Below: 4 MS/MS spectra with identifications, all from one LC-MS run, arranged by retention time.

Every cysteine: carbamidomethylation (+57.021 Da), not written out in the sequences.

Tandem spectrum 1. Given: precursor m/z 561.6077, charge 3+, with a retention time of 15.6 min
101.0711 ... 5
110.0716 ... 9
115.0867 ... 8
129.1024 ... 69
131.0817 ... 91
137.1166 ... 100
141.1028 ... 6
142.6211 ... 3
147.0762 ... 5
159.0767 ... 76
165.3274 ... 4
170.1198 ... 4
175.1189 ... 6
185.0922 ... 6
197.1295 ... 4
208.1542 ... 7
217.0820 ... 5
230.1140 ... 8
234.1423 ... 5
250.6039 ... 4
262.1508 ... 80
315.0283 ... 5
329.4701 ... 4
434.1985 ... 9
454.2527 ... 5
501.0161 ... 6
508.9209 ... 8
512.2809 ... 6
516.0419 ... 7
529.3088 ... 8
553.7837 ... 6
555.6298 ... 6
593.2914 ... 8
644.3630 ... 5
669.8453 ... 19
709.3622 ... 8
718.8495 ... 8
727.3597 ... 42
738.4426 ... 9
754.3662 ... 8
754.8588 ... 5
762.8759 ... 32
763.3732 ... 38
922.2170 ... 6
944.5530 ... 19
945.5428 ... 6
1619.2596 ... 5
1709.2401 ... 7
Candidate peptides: {"SAAN(+0.98)GNDSKKFKGDSR": 0.90}
Peak assignments:
mz,ion
131.08,a2
159.08,b2
175.12,y1
230.11,b3
262.15,y2
434.20,y4
508.92,y14+++
669.85,y12++
709.36,y6
718.85,y13-NH3++
727.36,y13++
754.37,y14-NH3++
754.86,b15++
762.88,y14++
763.37,y14++ iso1

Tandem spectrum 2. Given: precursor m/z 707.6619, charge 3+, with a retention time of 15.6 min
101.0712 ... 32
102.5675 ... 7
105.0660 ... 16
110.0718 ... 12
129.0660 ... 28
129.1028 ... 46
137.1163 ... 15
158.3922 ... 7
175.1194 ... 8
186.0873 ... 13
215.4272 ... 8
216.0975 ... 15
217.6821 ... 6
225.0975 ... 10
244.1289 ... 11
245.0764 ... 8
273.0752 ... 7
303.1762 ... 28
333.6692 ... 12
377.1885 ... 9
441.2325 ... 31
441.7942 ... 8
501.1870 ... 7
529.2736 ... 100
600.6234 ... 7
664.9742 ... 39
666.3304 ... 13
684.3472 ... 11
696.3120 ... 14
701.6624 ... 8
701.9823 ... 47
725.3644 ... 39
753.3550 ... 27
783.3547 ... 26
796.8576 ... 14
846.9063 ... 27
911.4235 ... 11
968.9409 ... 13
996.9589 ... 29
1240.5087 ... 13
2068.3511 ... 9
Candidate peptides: {"GAGNENEPREADKSHPEQR": 0.99}
Peak assignments:
mz,ion
101.07,a2
110.07,Imm-H
129.07,b2
175.12,y1
186.09,b3
225.10,internal-SH
244.13,internal-DK
303.18,y2
333.67,y5++
377.19,y6++
441.23,y7++
529.27,y4
664.97,y17+++
666.33,y5
701.66,prec-H2O+++
701.98,prec-NH3+++
725.36,y12++
753.36,y6
796.86,b15++
846.91,y14++
911.42,y15++
996.96,y17++
1240.51,b12

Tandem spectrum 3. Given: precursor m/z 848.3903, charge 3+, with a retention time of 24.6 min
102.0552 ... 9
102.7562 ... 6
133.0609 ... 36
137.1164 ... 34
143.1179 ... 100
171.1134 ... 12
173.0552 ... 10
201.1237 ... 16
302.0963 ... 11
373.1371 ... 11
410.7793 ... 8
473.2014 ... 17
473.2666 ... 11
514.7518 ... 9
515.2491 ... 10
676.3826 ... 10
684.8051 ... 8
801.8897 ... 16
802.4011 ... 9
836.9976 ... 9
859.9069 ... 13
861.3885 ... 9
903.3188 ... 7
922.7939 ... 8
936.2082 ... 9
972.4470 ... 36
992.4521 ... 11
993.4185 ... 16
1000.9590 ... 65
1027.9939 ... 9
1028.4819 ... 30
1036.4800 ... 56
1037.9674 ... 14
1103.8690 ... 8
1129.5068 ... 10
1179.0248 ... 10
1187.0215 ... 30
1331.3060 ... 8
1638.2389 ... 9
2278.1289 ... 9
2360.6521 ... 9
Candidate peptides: {"GLN(+0.98)GEAGPEDSTRETPSQENGPTAK": 0.90}
Peak assignments:
mz,ion
102.06,Imm-E
143.12,a2
171.11,b2
173.06,internal-N(+0.98)G
201.12,y2-NH3
302.10,internal-N(+0.98)GE
373.14,internal-N(+0.98)GEA
473.27,y5
514.75,y10++
515.25,y10++ iso1
801.89,y15++
972.45,y18++
992.45,y19-NH3++
1000.96,y19++
1028.48,y10
1036.48,y20++
1129.51,y22++
1187.02,y23++

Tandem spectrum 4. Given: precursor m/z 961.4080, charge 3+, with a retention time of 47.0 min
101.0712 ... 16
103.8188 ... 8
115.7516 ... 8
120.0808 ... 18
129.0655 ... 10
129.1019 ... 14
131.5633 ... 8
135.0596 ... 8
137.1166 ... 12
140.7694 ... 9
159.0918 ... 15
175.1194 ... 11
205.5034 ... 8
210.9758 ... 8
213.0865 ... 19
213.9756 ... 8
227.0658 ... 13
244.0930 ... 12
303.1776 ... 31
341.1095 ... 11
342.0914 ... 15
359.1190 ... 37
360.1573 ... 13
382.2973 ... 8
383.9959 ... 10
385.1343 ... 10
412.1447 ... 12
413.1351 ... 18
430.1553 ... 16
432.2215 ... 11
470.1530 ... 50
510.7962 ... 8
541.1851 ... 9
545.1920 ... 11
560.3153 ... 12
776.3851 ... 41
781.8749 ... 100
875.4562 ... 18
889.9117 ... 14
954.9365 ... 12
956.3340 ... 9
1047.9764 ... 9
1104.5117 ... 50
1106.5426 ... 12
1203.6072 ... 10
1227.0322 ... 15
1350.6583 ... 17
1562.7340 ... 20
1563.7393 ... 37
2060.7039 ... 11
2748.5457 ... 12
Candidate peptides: {"QDDAGADDWETDPDFVNDVSEKEQR at M+1": 0.90}
Peak assignments:
mz,ion
101.07,a1
120.08,Imm-F
129.07,internal-AG
159.09,Imm-W
175.12,y1
213.09,internal-DP
227.07,b2-NH3
244.09,b2
303.18,y2
341.11,b3-H2O
342.09,b3-NH3
359.12,b3
360.16,internal-PDF
412.14,b4-H2O
413.14,b4-NH3
430.16,b4
432.22,y3
470.15,b5-NH3
541.19,b6-NH3
560.32,y4
776.39,y6
781.87,y13++
875.46,y7
889.91,y15++
956.33,b9-H2O
1104.51,y9
1203.61,y10
1350.66,y11
1562.73,y13
1563.74,y13 iso1

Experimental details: Organism of origin: Homo sapiens. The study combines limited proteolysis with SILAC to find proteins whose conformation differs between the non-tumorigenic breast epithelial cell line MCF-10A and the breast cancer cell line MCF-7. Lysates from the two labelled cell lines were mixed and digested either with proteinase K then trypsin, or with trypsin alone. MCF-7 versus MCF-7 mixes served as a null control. Conditions of this sample: strain: MCF-7; material: cell lysate; method: SILAC, Q Exactive; silac pair: MCF-7 vs MCF-7 control. The peptide ions were fragmented by HCD.